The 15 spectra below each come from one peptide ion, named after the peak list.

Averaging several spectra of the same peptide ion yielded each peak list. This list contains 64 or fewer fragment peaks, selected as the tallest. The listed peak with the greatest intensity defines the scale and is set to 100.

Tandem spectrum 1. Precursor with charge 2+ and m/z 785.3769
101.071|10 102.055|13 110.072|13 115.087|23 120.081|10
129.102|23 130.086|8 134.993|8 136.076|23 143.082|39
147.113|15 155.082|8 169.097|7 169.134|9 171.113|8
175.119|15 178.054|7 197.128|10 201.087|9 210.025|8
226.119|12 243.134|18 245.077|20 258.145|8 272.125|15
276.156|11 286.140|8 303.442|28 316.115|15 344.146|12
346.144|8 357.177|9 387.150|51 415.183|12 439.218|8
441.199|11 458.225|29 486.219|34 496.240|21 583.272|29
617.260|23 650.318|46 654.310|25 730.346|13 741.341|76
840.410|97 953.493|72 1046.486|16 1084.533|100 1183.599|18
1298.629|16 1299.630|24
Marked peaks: {"147.113": "y1 +K", "276.156": "y2 +E", "439.218": "y3 +Y", "496.240": "y4 +G", "583.272": "y5 +S", "654.310": "y6 +A", "741.341": "y7 +S", "840.410": "y8 +V", "953.493": "y9 +I", "1084.533": "y10 +M", "1183.599": "y11 +V", "1298.629": "y12 +D", "143.082": "b2 +AA", "272.125": "b3 +E", "387.150": "b4 +D", "486.219": "b5 +V", "617.260": "b6 +M", "730.346": "b7 +I", "129.102": "y1-H2O", "130.086": "y1-NH3", "258.145": "y2-H2O", "115.087": "a2", "458.225": "a5", "201.087": "internal AE", "245.077": "internal ED", "316.115": "internal AED", "344.146": "internal EDV", "346.144": "internal DVM", "415.183": "internal AEDV", "102.055": "imm E", "136.076": "imm Y", "1299.630": "y12 13C"}
What it could be:
#1 AAEDVMIVSASGYEK [secure, 99%]
Modifications: none
Theoretical neutral mass: 1568.7392 Da
Residues whose order the peaks leave open: none

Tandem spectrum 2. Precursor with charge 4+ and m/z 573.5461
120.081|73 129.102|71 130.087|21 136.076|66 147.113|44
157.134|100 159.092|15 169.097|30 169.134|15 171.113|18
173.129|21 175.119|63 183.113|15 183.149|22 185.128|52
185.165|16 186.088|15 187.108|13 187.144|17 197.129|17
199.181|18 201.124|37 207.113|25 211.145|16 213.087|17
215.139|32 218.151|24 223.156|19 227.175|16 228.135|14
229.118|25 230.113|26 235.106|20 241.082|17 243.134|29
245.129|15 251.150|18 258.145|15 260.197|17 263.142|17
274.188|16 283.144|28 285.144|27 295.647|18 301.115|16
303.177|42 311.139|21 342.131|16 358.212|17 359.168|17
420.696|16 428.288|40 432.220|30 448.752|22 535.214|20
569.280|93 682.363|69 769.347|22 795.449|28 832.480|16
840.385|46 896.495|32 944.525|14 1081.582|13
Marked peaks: {"175.119": "y1 +R", "303.177": "y2 +Q", "432.220": "y3 +E", "569.280": "y4 +H", "285.144": "y4^2", "682.363": "y5 +L", "795.449": "y6 +L", "896.495": "y7 +T", "448.752": "y7^2", "185.128": "b2 +AL", "263.142": "b5-H2O^2", "157.134": "a2", "359.168": "internal DSR"}
What it could be:
#1 ALDSRPPSEALEETLLHEQR [probable, 90%]
Modifications: none
Theoretical neutral mass: 2290.1553 Da
Residues whose order the peaks leave open: A1-L2, D3-E13

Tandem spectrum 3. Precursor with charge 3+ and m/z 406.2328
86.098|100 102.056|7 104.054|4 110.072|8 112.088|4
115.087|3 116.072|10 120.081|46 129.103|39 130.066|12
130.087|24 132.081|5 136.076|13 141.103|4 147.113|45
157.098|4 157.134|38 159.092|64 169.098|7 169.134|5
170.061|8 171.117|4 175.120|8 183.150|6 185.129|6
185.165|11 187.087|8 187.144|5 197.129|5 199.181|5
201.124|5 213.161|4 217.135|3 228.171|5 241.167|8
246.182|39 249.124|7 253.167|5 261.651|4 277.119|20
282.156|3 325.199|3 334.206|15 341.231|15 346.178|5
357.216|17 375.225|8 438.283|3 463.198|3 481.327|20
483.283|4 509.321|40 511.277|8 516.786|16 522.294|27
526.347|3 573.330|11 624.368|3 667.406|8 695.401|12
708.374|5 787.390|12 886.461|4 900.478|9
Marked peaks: {"147.113": "y1 +K", "246.182": "y2 +V", "375.225": "y3 +E", "522.294": "y4 +F", "261.651": "y4^2", "708.374": "y5 +W", "516.786": "y8^2 +RPA", "573.330": "y9^2 +I", "185.129": "b2 +AI", "341.231": "b3 +R", "171.117": "b3^2", "438.283": "b4 +P", "509.321": "b5 +A", "695.401": "b6 +W", "129.103": "y1-H2O", "130.087": "y1-NH3", "228.171": "y2-H2O", "357.216": "y3-H2O", "346.178": "y5-NH3^2", "157.134": "a2", "481.327": "a5", "667.406": "a6", "141.103": "internal PA-CO", "169.098": "internal PA", "249.124": "internal FE-CO", "277.119": "internal FE", "325.199": "internal RPA", "463.198": "internal WFE", "511.277": "internal RPAW", "86.098": "imm L/I", "102.056": "imm E", "112.088": "imm R-NH3", "120.081": "imm F", "159.092": "imm W"}
What it could be:
#1 AIRPAWFEVK [secure, 99%]
Modifications: none
Theoretical neutral mass: 1215.6764 Da
Residues whose order the peaks leave open: none

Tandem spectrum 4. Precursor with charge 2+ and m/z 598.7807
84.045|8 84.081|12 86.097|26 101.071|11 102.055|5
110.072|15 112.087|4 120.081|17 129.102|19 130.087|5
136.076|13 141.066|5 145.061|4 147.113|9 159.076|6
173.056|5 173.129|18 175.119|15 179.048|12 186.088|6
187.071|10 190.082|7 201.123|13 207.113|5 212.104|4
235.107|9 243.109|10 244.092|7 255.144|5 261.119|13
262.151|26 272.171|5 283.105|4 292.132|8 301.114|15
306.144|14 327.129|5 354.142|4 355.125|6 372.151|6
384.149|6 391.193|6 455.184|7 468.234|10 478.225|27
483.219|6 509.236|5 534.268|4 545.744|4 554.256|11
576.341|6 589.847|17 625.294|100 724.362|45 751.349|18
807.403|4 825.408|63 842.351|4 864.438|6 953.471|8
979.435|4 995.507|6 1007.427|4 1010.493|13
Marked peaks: {"175.119": "y1 +R", "262.151": "y2 +S", "391.193": "y3 +E", "478.225": "y4 +S", "625.294": "y5 +F", "724.362": "y6 +V", "825.408": "y7 +T", "953.471": "y8 +Q", "1010.493": "y9 +G", "187.071": "b2 +AN[Deamidated]", "244.092": "b3 +G", "372.151": "b4 +Q", "807.403": "y7-H2O", "468.234": "y8-H2O^2", "354.142": "b4-H2O", "355.125": "b4-NH3", "455.184": "b5-H2O", "554.256": "b6-H2O", "159.076": "a2", "145.061": "internal N[Deamidated]G-CO", "173.056": "internal N[Deamidated]G", "173.129": "internal TV-CO", "186.088": "internal GQ", "201.123": "internal TV", "207.113": "internal FS-CO", "235.107": "internal FS", "301.114": "internal N[Deamidated]GQ", "84.045": "imm E-H2O", "101.071": "imm Q", "102.055": "imm E", "112.087": "imm R-NH3", "120.081": "imm F"}
What it could be:
#1 AN[Deamidated]GQTVFSESR [secure, 99%]
Modifications: deamidation on N2
Theoretical neutral mass: 1195.5469 Da
Residues whose order the peaks leave open: A1-N2

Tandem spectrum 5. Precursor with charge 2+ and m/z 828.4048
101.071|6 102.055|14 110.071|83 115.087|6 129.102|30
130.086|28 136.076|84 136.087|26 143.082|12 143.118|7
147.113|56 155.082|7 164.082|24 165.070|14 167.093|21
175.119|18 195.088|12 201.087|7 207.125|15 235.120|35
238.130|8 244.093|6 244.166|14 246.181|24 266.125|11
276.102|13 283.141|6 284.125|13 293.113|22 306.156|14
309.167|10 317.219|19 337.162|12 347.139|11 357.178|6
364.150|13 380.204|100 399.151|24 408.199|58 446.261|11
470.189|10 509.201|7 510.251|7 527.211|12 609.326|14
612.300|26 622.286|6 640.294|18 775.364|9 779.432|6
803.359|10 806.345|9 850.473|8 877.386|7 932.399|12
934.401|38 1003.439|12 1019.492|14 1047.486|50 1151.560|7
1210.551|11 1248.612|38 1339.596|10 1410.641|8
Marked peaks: {"147.113": "y1 +K", "246.181": "y2 +V", "317.219": "y3 +A", "446.261": "y4 +E", "609.326": "y5 +Y", "779.432": "y7 +GL", "850.473": "y8 +A", "1151.560": "y11 +GED", "1248.612": "y12 +P", "143.082": "b2 +AA", "408.199": "b5 +AGH", "806.345": "b9", "877.386": "b10 +A", "934.401": "b11 +G", "1047.486": "b12 +L", "1210.551": "b13 +Y", "1339.596": "b14 +E", "1410.641": "b15 +A", "129.102": "y1-H2O", "130.086": "y1-NH3", "115.087": "a2", "380.204": "a5", "1019.492": "a12", "155.082": "internal PG", "167.093": "internal GH-CO", "195.088": "internal GH", "201.087": "internal EA", "207.125": "internal HP-CO", "235.120": "internal HP", "244.093": "internal DAG", "266.125": "internal AGH", "284.125": "internal PGE", "293.113": "internal YE", "337.162": "internal AAGH", "357.178": "internal DAGL", "364.150": "internal YEA", "399.151": "internal PGED", "470.189": "internal PGEDA", "527.211": "internal PGEDAG", "102.055": "imm E", "110.071": "imm H", "136.076": "imm Y"}
What it could be:
#1 AAAGHPGEDAGLYEAVK [secure, 99%]
Modifications: none
Theoretical neutral mass: 1654.7951 Da
Residues whose order the peaks leave open: A3-H5, G7-D9

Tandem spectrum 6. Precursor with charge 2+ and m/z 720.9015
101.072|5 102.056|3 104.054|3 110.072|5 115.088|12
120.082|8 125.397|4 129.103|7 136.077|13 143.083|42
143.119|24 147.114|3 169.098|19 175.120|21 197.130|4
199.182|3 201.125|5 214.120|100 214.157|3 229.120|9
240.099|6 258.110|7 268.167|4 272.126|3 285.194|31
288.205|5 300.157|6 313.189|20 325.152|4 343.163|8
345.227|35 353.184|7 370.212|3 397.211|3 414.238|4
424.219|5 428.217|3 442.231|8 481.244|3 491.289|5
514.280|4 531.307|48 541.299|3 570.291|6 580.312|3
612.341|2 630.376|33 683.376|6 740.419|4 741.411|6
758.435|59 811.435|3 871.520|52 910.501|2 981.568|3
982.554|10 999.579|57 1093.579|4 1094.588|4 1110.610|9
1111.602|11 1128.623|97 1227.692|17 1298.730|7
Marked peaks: {"175.120": "y1 +R", "288.205": "y2 +L", "345.227": "y3 +G", "531.307": "y4 +W", "630.376": "y5 +V", "758.435": "y6 +Q", "871.520": "y7 +L", "999.579": "y8 +Q", "1128.623": "y9 +E", "1227.692": "y10 +V", "1298.730": "y11 +A", "143.083": "b2 +AA", "214.120": "b3 +A", "313.189": "b4 +V", "442.231": "b5 +E", "570.291": "b6 +Q", "683.376": "b7 +L", "811.435": "b8 +Q", "910.501": "b9 +V", "514.280": "y4-NH3", "741.411": "y6-NH3", "982.554": "y8-NH3", "1110.610": "y9-H2O", "1111.602": "y9-NH3", "424.219": "b5-H2O", "115.088": "a2", "285.194": "a4", "414.238": "a5", "201.125": "internal VE-CO", "229.120": "internal VE", "240.099": "internal EQ-H2O", "258.110": "internal EQ", "300.157": "internal AVE", "370.212": "internal QLQ", "428.217": "internal AVEQ", "101.072": "imm Q", "102.056": "imm E"}
What it could be:
#1 AAAVEQLQVWGLR [secure, 99%]
Modifications: none
Theoretical neutral mass: 1439.7885 Da
Residues whose order the peaks leave open: none

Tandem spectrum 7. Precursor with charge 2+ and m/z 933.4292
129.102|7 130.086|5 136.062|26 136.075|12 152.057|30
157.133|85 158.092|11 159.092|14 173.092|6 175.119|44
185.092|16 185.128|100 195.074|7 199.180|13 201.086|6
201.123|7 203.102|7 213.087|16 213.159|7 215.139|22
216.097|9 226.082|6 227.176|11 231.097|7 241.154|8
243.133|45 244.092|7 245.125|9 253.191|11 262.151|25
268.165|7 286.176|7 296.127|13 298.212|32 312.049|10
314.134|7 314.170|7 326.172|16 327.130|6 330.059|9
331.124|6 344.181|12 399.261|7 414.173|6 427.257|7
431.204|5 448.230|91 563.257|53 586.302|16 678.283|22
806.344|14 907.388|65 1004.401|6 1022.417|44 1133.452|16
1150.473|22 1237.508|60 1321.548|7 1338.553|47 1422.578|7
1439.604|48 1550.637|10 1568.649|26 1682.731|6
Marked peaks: {"175.119": "y1 +R", "262.151": "y2 +S", "448.230": "y3 +W", "563.257": "y4 +D", "678.283": "y5 +D", "806.344": "y6 +Q", "907.388": "y7 +T", "1022.417": "y8 +D", "1150.473": "y9 +Q", "1237.508": "y10 +S", "1338.553": "y11 +T", "1439.604": "y12 +T", "1568.649": "y13 +E", "185.128": "b2 +AL", "298.212": "b3 +L", "427.257": "b4 +E", "158.092": "y1-NH3", "245.125": "y2-NH3", "431.204": "y3-NH3", "1004.401": "y8-H2O", "1133.452": "y9-NH3", "1422.578": "y12-NH3", "1550.637": "y13-H2O", "157.133": "a2", "399.261": "a4", "185.092": "internal TT-H2O", "199.180": "internal LL-CO", "203.102": "internal TT", "213.087": "internal ET-H2O", "215.139": "internal LE-CO", "216.097": "internal SQ", "227.176": "internal LL", "231.097": "internal ET", "243.133": "internal LE", "244.092": "internal QD", "326.172": "internal LET-H2O", "331.124": "internal SQD", "344.181": "internal LET", "159.092": "imm W"}
What it could be:
#1 ALLETTSQDTQDDWSR [secure, 99%]
Modifications: none
Theoretical neutral mass: 1864.8439 Da
Residues whose order the peaks leave open: A1-L2

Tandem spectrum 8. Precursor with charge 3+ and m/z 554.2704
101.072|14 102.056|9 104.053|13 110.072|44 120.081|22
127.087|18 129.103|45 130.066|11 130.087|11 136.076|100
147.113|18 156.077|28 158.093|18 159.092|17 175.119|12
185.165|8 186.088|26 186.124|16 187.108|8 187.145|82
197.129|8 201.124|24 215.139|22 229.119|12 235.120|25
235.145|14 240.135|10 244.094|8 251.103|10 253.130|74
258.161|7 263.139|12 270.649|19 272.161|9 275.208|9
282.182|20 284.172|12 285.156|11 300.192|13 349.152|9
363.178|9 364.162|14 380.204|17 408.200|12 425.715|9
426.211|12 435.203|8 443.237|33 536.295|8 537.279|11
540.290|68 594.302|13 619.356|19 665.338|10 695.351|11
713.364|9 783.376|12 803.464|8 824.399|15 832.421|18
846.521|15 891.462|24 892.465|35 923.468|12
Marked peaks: {"175.119": "y1 +R", "443.237": "y4 +PGN", "540.290": "y5 +P", "270.649": "y5^2", "783.376": "y7 +NE", "187.108": "b2 +VS", "300.192": "b3 +L", "158.093": "y1-NH3", "426.211": "y4-NH3", "282.182": "b3-H2O", "349.152": "internal YGQ", "101.072": "imm Q", "102.056": "imm E", "104.053": "imm M", "136.076": "imm Y"}
What it could be:
#1 VSLVYGQMNEPPGNR [probable, 85%]
Modifications: none
Theoretical neutral mass: 1659.8039 Da
Residues whose order the peaks leave open: V1-S2, V4-M8, N9-E10, P12-N14

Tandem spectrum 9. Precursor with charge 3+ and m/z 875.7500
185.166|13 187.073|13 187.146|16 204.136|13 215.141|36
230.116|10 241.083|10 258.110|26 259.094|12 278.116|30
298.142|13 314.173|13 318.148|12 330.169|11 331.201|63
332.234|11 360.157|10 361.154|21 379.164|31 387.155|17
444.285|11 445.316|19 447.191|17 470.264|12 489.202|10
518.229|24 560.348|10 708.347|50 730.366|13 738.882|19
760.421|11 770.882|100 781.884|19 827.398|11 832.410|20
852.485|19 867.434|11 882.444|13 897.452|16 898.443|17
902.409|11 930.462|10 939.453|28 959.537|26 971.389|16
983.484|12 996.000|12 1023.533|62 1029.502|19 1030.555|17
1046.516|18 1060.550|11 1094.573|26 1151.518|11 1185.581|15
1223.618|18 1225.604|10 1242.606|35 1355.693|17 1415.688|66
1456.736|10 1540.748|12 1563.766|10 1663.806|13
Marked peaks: {"204.136": "y2 +GK", "332.234": "y3 +K", "445.316": "y4 +L", "560.348": "y5 +N[Deamidated]", "760.421": "y7 +AE", "1060.550": "y9 +YH", "1415.688": "y12 +PEE", "708.347": "y12^2", "781.884": "y13^2 +F", "1663.806": "y14 +T", "832.410": "y14^2", "939.453": "y16^2 +DV", "996.000": "y17^2 +I", "1046.516": "y18^2 +T", "258.110": "b3 +AGE", "387.155": "b4 +E", "930.462": "y16-H2O^2", "230.116": "a3", "330.169": "internal TID"}
What it could be:
#1 AGEEFTIDVTFPEEYHAEN[Deamidated]LKGK [secure, 99%]
Modifications: deamidation on N19
Theoretical neutral mass: 2624.2282 Da
Residues whose order the peaks leave open: A1-E3, D8-V9, P12-E14, Y15-H16, A17-E18, G22-K23

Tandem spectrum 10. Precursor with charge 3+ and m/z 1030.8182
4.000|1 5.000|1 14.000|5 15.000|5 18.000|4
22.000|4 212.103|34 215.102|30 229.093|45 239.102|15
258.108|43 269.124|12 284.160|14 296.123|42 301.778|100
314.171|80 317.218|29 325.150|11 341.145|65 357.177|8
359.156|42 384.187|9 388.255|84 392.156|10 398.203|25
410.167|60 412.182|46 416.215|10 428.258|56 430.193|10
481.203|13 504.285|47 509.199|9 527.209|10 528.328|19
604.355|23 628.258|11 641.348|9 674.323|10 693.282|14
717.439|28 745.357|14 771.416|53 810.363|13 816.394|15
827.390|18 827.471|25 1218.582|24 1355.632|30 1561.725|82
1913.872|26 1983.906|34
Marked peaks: {"239.102": "y2 +GY", "296.123": "y3 +G", "410.167": "y4 +N", "1218.582": "y12", "1355.632": "y13 +H", "1983.906": "y20", "258.108": "b3 +AEG", "359.156": "b4 +T", "430.193": "b5 +A", "392.156": "y4-H2O", "341.145": "b4-H2O", "412.182": "b5-H2O", "527.209": "b6-NH3", "628.258": "b7-NH3", "827.390": "b9-H2O", "229.093": "internal NGG", "416.215": "internal NTTV"}
What it could be:
#1 AEGTANTTVVYAGGDQTVHGHALDTTLNGGY [probable, 90%]
Modifications: none
Theoretical neutral mass: 3089.4326 Da
Residues whose order the peaks leave open: A1-G3, N6-Y11, A12-V18, G20-L27, G30-Y31

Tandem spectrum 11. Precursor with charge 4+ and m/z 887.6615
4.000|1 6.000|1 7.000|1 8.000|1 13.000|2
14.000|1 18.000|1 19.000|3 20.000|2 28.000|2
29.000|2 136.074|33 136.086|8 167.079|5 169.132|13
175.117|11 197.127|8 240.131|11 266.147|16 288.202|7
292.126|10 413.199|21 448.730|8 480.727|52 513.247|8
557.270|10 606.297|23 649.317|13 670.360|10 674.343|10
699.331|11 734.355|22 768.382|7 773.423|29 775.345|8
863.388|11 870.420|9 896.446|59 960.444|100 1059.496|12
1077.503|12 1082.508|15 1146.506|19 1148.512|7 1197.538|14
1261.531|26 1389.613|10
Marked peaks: {"175.117": "y1 +R", "288.202": "y2 +L", "606.297": "y5 +GNM[Oxidation]", "734.355": "y6 +Q", "863.388": "y7 +E", "960.444": "y8 +P", "480.727": "y8^2", "1146.506": "y10 +GE", "1261.531": "y11 +N[Deamidated]", "1389.613": "y12 +Q", "292.126": "b3 +AGY", "674.343": "b7", "1077.503": "b12", "670.360": "y6-CH4SO", "896.446": "y8-CH4SO", "448.730": "y8-CH4SO^2", "1082.508": "y10-CH4SO", "1197.538": "y11-CH4SO", "557.270": "b6-H2O", "1059.496": "b12-H2O", "169.132": "internal PV-CO", "197.127": "internal PV", "240.131": "internal PAA", "413.199": "internal PSVE", "136.074": "imm Y"}
What it could be:
#1 AGYPVSVSSGATPAASNAPSVESAQN[Deamidated]GEPEQGNM[Oxidation]LR [probable, 90%]
Modifications: deamidation on N26 and oxidation on M34
Theoretical neutral mass: 3546.6169 Da
Residues whose order the peaks leave open: A1-Y3, P4-V7, S8-T12, P13-A24, G27-E28, G32-M34

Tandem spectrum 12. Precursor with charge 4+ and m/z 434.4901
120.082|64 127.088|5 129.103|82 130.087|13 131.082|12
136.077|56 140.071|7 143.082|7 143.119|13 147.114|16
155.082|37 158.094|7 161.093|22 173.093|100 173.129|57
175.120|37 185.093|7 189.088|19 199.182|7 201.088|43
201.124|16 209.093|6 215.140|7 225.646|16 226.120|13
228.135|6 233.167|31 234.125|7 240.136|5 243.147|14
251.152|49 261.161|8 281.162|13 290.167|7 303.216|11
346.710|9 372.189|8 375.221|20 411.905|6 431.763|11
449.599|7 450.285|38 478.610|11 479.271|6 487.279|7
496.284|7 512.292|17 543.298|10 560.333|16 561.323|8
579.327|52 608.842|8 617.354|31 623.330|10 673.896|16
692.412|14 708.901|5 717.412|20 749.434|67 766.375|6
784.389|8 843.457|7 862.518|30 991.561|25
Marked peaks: {"175.120": "y1 +R", "303.216": "y2 +K", "450.285": "y3 +F", "225.646": "y3^2", "579.327": "y4 +E", "290.167": "y4^2", "692.412": "y5 +L", "346.710": "y5^2", "749.434": "y6 +G", "375.221": "y6^2", "862.518": "y7 +I", "431.763": "y7^2", "991.561": "y8 +E", "496.284": "y8^2", "560.333": "y9^2 +K", "617.354": "y10^2 +N", "411.905": "y10^3", "673.896": "y11^2 +I", "449.599": "y11^3", "717.412": "y12^2 +S", "478.610": "y12^3", "512.292": "y13^3 +T", "201.088": "b2 +AE", "158.094": "y1-NH3", "561.323": "y4-H2O", "281.162": "y4-H2O^2", "487.279": "y8-H2O^2", "608.842": "y10-NH3^2", "708.901": "y12-NH3^2", "173.093": "a2", "161.093": "internal TS-CO", "173.129": "internal SI-CO", "189.088": "internal TS", "201.124": "internal SI", "228.135": "internal IN", "243.147": "internal NK", "372.189": "internal NKE", "120.082": "imm F"}
What it could be:
#1 AETSINKEIGLEFKR [secure, 99%]
Modifications: none
Theoretical neutral mass: 1733.9312 Da
Residues whose order the peaks leave open: A1-E2

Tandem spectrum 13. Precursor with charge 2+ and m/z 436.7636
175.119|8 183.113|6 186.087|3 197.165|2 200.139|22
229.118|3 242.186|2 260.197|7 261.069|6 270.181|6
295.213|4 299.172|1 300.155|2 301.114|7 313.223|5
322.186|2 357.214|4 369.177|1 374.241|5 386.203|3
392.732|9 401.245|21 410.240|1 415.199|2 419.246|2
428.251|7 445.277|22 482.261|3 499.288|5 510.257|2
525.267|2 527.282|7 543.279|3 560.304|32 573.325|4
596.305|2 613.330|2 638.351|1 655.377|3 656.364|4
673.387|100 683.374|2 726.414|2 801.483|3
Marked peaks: {"260.197": "y2 +LK", "374.241": "y3 +N", "445.277": "y4 +A", "560.304": "y5 +D", "673.387": "y6 +L", "801.483": "y7 +K", "401.245": "y7^2", "200.139": "b2 +AK", "313.223": "b3 +L", "428.251": "b4 +D", "499.288": "b5 +A", "613.330": "b6 +N", "726.414": "b7 +L", "242.186": "y2-H2O", "357.214": "y3-NH3", "543.279": "y5-NH3", "655.377": "y6-H2O", "656.364": "y6-NH3", "392.732": "y7-NH3^2", "183.113": "b2-NH3", "295.213": "b3-H2O", "410.240": "b4-H2O", "482.261": "b5-NH3", "596.305": "b6-NH3", "186.087": "internal AN", "229.118": "internal LD", "299.172": "internal ANL", "300.155": "internal LDA", "301.114": "internal DAN"}
What it could be:
#1 AKLDANLK [secure, 99%]
Modifications: none
Theoretical neutral mass: 871.5127 Da
Residues whose order the peaks leave open: none

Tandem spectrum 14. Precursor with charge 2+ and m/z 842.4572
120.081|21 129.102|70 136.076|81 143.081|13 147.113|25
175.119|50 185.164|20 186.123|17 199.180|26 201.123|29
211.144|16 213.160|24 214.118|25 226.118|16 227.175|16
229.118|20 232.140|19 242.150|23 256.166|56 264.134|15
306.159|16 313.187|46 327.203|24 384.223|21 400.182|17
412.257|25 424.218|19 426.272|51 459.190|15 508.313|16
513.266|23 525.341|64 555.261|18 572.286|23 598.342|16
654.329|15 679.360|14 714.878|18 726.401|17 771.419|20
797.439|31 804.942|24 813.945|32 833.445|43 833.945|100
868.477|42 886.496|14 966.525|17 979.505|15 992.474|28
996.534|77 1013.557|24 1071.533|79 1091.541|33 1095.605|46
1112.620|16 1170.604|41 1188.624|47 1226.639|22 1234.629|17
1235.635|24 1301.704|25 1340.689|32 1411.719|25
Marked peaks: {"232.140": "y2 +RG", "1013.557": "y9", "1112.620": "y10 +V", "679.360": "y12^2 +NM", "714.878": "y13^2 +A", "771.419": "y14^2 +L", "143.081": "b2 +AA", "256.166": "b3 +L", "327.203": "b4 +A", "572.286": "b6 +NM", "804.942": "b15^2", "598.342": "y5-NH3", "726.401": "y6-NH3", "797.439": "y7-NH3", "868.477": "y8-NH3", "996.534": "y9-NH3", "1095.605": "y10-NH3", "1226.639": "y11-NH3", "1340.689": "y12-NH3", "1411.719": "y13-NH3", "424.218": "b5-NH3", "555.261": "b6-NH3", "654.329": "b7-NH3", "833.445": "precursor-H2O^2", "833.945": "precursor-NH3^2"}
What it could be:
#1 AALANMVQAAQNLRRG [probable, 90%]
Modifications: none
Theoretical neutral mass: 1682.8999 Da
Residues whose order the peaks leave open: N5-M6, Q8-R14

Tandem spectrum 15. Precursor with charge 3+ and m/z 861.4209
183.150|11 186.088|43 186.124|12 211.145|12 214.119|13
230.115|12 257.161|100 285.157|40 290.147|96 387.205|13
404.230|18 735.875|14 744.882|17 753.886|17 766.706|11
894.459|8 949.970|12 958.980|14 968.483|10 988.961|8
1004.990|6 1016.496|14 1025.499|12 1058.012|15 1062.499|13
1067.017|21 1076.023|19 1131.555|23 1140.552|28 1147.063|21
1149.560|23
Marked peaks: {"290.147": "y2 +DR", "753.886": "y12^2", "1025.499": "y17^2", "1076.023": "y18^2 +T", "1149.560": "y19^2 +F", "186.088": "b3 +AGG", "285.157": "b4 +V", "1147.063": "b21^2", "744.882": "y12-H2O^2", "894.459": "y15-H2O^2", "958.980": "y16-H2O^2", "1067.017": "y18-H2O^2", "1140.552": "y19-H2O^2", "257.161": "a4", "214.119": "internal GGV"}
What it could be:
#1 AGGVFTDEAIDAYIALRREEDDR [probable, 90%]
Modifications: none
Theoretical neutral mass: 2581.2409 Da
Residues whose order the peaks leave open: A1-G3, D7-D11, A12-D21, D22-R23

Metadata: Source organism: Escherichia coli. Frag. method: HCD.